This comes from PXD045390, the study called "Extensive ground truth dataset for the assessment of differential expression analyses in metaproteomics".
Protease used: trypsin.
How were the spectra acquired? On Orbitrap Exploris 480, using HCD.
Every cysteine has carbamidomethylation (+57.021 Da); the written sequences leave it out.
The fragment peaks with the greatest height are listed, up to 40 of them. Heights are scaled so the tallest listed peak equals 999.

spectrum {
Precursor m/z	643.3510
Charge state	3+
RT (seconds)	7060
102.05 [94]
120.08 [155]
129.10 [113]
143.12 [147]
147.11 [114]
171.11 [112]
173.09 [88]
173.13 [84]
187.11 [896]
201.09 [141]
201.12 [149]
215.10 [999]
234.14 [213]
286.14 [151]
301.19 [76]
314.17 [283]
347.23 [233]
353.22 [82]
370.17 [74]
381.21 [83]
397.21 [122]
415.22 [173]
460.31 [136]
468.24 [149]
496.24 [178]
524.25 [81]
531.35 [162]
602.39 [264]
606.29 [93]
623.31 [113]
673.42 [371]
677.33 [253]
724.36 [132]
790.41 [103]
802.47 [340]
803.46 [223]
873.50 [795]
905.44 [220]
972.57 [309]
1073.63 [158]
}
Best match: DVVTAGPNTTVAEAAAILSK
Reliability: secure
Could also be: none close
Error: +2.6 ppm | Explained intensity: 78% | Protein match: CBS domain-containing protein (RL2534, Q1MGA1) | Taxon: Rhizobium johnstonii
Explained peaks:
| m/z | ion |
|---|---|
| 102.05 | imm(E) |
| 129.10 | y1-18 |
| 143.12 | VA-28 internal |
| 147.11 | y1 |
| 171.11 | VA internal |
| 173.09 | TA internal |
| 173.13 | VT-28 internal |
| 187.11 | a2 |
| 201.09 | AE internal |
| 201.12 | VT internal |
| 215.10 | b2 |
| 234.14 | y2 |
| 314.17 | b3 |
| 347.23 | y3 |
| 370.17 | GPNT internal |
| 397.21 | b4-18 |
| 415.22 | b4 |
| 460.31 | y4 |
| 468.24 | b5-18 |
| 531.35 | y5 |
| 602.39 | y6 |
| 673.42 | y7 |
| 802.47 | y8 |
| 873.50 | y9 |
| 972.57 | y10 |
| 1073.63 | y11 |